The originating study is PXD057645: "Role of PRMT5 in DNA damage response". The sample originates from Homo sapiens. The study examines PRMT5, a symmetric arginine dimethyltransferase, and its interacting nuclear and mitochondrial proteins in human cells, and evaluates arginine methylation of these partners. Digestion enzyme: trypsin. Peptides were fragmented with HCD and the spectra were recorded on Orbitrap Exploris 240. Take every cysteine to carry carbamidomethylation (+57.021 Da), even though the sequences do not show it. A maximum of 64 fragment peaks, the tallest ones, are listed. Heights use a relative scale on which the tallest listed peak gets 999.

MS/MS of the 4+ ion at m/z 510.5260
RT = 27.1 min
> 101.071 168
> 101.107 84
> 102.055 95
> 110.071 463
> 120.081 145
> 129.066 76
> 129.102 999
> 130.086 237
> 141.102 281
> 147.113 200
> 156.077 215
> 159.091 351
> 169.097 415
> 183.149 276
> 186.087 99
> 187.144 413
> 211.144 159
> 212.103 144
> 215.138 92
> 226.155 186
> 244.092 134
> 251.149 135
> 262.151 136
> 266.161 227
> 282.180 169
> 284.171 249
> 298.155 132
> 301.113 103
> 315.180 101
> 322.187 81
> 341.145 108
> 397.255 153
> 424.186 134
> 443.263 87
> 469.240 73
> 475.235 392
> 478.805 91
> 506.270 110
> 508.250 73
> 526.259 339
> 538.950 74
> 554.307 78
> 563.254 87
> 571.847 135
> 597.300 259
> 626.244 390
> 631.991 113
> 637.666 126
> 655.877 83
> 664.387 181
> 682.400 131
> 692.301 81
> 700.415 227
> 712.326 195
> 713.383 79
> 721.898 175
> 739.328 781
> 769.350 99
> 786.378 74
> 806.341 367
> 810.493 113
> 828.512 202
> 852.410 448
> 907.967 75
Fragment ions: y(1) (147.113), y(2) (284.171), y(3) (397.255), y(5)+++ (215.138), y(6) (700.415), y(7) (828.512), y(8)++ (478.805), y(9)++ (571.847), y(11)++ (664.387), y(11)+++ (443.263), y(12)++ (721.898), y(17)+++ (637.666), b(2) (226.155), b(4) (469.240), b(5) (526.259), b(6) (597.300), b(7) (712.326), b(8) (769.350), y(1)-H2O (129.102), y(1)-NH3 (130.086), y(2)-H2O (266.161), y(11)-NH3++ (655.877), y(12)-NH3++ (713.383), b(3)-H2O (322.187), b(5)-H2O (508.250), a(1) (101.107), p-NH3++++ (506.270), internal-GAD (244.092), internal-NEG (301.113), internal-PNE (341.145), immonium Q (101.071), immonium E (102.055), immonium H (110.071), immonium F (120.081), immonium W (159.091)
Best candidate: KPNEGADGQWKKGFVLHK (high)
Modified residues: none; Monoisotopic mass: 2038.0748 Da; Explained intensity: 52%; Source protein: SERPINE1 mRNA-binding protein 1 (SERBP1, Q8NC51); Protein positions: 310-327; Organism: Homo sapiens; Precursor neutral mass: 2038.075 Da